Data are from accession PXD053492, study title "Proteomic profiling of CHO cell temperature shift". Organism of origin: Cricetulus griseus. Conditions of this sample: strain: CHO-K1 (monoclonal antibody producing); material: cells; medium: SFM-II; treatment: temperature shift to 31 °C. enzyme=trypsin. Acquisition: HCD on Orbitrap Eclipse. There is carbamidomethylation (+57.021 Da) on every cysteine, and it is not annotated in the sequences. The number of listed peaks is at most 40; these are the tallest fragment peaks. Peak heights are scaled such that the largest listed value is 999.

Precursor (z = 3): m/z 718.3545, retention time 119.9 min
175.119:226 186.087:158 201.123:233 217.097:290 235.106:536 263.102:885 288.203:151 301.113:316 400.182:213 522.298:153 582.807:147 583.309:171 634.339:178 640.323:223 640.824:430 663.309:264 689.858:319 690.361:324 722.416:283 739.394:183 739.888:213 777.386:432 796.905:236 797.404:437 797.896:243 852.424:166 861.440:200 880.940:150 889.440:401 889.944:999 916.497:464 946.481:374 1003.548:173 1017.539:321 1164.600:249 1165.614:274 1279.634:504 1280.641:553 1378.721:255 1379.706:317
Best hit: FDLGQDVVDFTGHSLALYR, 99%
Calculated mass: 2152.0589 Da | Measured neutral mass: 2152.042 Da
Assignments: {"y1": 175.119, "int GQ": 186.087, "int SL": 201.123, "a2": 235.106, "b2": 263.102, "int GQD": 301.113, "int GQDV": 400.182, "y4": 522.298, "y10 2+": 582.807, "y10 2+ isotope": 583.309, "y11 2+": 640.323, "y12 2+": 689.858, "y12 2+ isotope": 690.361, "y6": 722.416, "y13 2+": 739.394, "y14 2+": 796.905, "y14 2+ isotope": 797.404, "y15-NH3 2+": 852.424, "y16-NH3 2+": 880.940, "y16 2+": 889.440, "y8": 916.497, "y9": 1017.539, "y10": 1164.600, "y10 isotope": 1165.614, "y11": 1279.634, "y11 isotope": 1280.641, "y12": 1378.721}